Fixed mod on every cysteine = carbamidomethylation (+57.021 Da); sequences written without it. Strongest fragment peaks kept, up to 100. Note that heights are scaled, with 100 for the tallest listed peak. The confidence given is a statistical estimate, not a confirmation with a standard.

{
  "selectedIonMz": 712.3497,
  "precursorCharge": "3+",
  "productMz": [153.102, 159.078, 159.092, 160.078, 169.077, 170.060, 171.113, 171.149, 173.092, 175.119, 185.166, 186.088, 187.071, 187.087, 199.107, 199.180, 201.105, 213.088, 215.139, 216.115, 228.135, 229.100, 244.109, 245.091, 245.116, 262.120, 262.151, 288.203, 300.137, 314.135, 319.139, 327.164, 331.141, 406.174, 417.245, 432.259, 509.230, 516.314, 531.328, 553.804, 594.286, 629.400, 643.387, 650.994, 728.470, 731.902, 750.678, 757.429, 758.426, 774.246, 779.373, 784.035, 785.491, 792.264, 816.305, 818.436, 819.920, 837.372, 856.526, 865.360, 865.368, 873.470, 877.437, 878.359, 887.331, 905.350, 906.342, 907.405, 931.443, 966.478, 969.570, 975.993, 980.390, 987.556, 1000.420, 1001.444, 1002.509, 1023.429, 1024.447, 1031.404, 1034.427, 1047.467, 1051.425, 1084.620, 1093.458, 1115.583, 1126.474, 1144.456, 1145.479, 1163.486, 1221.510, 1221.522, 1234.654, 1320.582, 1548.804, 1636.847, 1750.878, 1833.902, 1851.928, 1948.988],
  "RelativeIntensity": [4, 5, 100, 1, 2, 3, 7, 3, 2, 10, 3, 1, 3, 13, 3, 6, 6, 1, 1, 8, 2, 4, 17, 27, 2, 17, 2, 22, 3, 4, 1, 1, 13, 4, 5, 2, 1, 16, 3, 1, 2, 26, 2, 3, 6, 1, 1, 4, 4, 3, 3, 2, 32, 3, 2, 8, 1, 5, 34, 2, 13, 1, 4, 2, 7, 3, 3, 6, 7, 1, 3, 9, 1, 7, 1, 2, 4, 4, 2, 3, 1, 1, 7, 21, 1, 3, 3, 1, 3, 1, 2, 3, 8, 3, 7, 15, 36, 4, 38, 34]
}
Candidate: unassigned

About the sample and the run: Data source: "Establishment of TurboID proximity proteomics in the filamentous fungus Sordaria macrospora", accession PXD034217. The sample was obtained from Sordaria macrospora. Sample details: material: mycelium; medium: Sordaria Westergaard's medium with 50 nM biotin and 40 mg/L arginine; time: 4 days growth; treatment: biotin boost 10 µM, 30 min; extract: biotin affinity purification (Strep-Tactin). Enzymatic digestion was performed using trypsin. The instrument in this experiment was Q Exactive HF. Fragment m/z values are singly charged equivalents where a charge could be assigned, and as recorded otherwise.